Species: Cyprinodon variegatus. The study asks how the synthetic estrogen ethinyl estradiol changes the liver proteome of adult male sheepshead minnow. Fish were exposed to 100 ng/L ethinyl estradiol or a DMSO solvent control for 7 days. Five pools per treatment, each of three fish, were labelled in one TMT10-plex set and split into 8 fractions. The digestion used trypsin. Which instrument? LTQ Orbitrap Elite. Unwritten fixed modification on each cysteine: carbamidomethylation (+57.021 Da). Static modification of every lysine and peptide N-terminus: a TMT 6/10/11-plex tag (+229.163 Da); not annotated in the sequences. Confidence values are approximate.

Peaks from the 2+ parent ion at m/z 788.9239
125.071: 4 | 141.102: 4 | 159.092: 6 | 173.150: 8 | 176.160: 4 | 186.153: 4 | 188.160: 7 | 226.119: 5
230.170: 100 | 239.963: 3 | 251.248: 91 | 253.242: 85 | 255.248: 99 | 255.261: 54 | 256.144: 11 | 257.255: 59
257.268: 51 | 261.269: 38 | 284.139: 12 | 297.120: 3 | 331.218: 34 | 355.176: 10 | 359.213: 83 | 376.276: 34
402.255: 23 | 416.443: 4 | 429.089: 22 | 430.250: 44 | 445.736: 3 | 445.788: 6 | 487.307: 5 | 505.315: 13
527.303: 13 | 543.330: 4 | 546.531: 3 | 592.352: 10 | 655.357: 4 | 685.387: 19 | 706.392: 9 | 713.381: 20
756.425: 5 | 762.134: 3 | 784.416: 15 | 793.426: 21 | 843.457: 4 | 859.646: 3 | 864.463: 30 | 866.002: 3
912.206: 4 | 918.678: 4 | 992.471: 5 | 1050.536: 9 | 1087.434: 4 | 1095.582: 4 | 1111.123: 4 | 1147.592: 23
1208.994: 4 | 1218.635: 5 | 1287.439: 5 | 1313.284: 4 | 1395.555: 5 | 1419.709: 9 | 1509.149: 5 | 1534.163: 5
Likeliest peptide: EAPWASNSEK
Reliability: near certain, 99%
PTMs: only the fixed ones
Monoisotopic mass: 1575.8299 Da
Error: +2.1 ppm
Backbone bonds with an ion: 9 of 9
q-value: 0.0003
Precursor neutral mass: 1575.833 Da
Residues the ladder does not order: none
Explained peaks: 159.092 (immonium W); 230.170 (cleaved tag); 331.218 (a(1)); 355.176 (int. APW); 359.213 (b(1)); 376.276 (y(1)); 402.255 (a(2)); 430.250 (b(2)); 487.307 (y(2)-H2O); 505.315 (y(2)); 527.303 (b(3)); 592.352 (y(3)); 685.387 (a(4)); 706.392 (y(4)); 713.381 (b(4)); 756.425 (a(5)); 784.416 (b(5)); 793.426 (y(5)); 864.463 (y(6)); 1050.536 (y(7)); 1147.592 (y(8)); 1218.635 (y(9))